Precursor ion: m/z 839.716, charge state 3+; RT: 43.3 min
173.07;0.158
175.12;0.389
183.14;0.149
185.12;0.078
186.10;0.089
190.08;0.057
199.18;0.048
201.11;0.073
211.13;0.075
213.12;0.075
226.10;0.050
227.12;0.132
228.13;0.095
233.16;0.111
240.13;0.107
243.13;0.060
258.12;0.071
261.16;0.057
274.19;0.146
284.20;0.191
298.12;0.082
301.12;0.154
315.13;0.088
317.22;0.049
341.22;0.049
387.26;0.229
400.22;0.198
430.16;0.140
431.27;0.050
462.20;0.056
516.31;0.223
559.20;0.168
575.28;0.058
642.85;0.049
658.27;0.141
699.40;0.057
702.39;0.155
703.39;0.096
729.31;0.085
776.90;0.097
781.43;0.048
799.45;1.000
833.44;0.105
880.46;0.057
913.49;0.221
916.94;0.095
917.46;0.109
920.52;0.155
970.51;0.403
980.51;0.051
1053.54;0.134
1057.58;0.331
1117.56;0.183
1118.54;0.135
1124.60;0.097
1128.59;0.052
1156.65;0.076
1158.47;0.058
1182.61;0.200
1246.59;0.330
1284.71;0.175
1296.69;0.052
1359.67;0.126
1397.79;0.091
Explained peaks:
  175.12 y1
  243.13 internal LE
  274.19 y2
  301.12 b3
  315.13 internal GQE
  400.22 y6^2
  430.16 b4
  516.31 y4
  559.20 b5
  658.27 b6
  702.39 y5
  729.31 b7
  781.43 y6-H2O
  799.45 y6
  913.49 y7
  970.51 y8
  1053.54 y9-CH4SO
  1117.56 y9
  1158.47 b10
  1246.59 y10
  1359.67 y11
Likeliest peptide: DGQEEVAENWLEM(+15.99)GNPWEIVR
Estimated confidence: 99%
Modifications: oxidation on M13
Molecular formula: C109H161N29O38S
Calculated mass: 2516.1278 Da
Share of listed intensity explained: 51%
Bond coverage: 15 of 20
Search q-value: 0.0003
Neutral mass: 2516.126 Da

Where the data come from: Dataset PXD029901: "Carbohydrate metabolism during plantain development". Material from Musa AAB Group was analysed. Recorded for this sample: material: fruit pulp; extract: phenol extraction, ammonium acetate precipitation, tryptic digest. The digestion used trypsin. Instrument: Q Exactive.